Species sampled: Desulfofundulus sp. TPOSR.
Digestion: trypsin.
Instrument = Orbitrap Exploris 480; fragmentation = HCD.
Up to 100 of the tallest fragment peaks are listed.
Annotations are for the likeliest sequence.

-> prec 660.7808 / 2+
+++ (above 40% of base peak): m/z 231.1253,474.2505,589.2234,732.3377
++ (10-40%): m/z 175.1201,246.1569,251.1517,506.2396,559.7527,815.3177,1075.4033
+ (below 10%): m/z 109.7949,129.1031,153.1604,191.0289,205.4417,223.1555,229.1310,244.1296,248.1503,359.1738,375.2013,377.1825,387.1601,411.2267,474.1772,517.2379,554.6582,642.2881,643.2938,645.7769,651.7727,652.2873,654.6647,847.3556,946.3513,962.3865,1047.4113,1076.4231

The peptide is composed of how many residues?
Number of residues: 11.

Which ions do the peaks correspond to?
175.1201 is y1, 246.1569 is y2, 375.2013 is y3, 506.2396 is y4, 732.3377 is y6, 847.3556 is y7, 962.3865 is y8, 559.7527 is y9^2, 359.1738 is b3, 589.2234 is b5, 815.3177 is b7, 946.3513 is b8, 1075.4033 is b9, 229.1310 is y2-NH3, 1047.4113 is a9, 651.7727 is parent-H2O^2

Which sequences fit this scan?
- SDRDDPEMEAR	99%

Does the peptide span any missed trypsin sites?
Number missed: 1, directly after R3.

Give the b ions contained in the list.
b3, b5, b7, b8 and b9.